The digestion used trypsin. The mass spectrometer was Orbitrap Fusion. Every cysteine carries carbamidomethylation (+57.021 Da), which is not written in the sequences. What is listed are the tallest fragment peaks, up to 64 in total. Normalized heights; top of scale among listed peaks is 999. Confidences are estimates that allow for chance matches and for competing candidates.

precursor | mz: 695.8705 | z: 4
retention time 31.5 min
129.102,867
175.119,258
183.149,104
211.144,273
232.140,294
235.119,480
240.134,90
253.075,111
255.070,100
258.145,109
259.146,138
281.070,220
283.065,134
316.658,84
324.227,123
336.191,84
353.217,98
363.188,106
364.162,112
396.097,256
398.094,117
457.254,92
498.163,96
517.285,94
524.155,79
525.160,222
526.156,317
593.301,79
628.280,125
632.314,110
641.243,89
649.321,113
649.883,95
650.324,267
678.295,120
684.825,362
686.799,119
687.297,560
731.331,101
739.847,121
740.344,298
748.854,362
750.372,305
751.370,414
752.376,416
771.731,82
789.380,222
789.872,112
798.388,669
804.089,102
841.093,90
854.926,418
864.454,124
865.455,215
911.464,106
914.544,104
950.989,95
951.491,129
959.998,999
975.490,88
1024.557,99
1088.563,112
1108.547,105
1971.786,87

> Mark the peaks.
m/z 175.119: y1 +R
m/z 232.140: y2 +G
m/z 517.285: y4 +RE
m/z 259.146: y4^2
m/z 632.314: y5 +D
m/z 316.658: y5^2
m/z 628.280: y10^2
m/z 684.825: y11^2 +L
m/z 748.854: y12^2 +Q
m/z 798.388: y13^2 +V
m/z 854.926: y14^2 +L
m/z 911.464: y15^2 +L
m/z 959.998: y16^2 +P
m/z 1088.563: y18^2 +EK
m/z 771.731: y19^3 +H
m/z 804.089: y20^3 +P
m/z 739.847: y12-18^2
m/z 740.344: y12-17^2
m/z 789.380: y13-18^2
m/z 789.872: y13-17^2
m/z 950.989: y16-18^2
m/z 951.491: y16-17^2
m/z 353.217: b3-18
m/z 183.149: int PL-28
m/z 211.144: int PL
m/z 235.119: int PH
m/z 240.134: int EK-18
m/z 258.145: int EK
m/z 324.227: int PLL
m/z 364.162: int EPH

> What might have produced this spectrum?
1. KLEPHEKPLLVQLNWHADDREGR | 98%

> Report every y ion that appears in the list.
y1, y2, y4, y5, y10, y11, y12, y13, y14, y15, y16, y18, y19 and y20.

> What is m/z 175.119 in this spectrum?
The ion observed at m/z 175.119 is y1. It represents the last residue (R), charge 1+.

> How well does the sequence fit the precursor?
Taking 695.8702 as the calculated m/z, the error equals +0.4 ppm.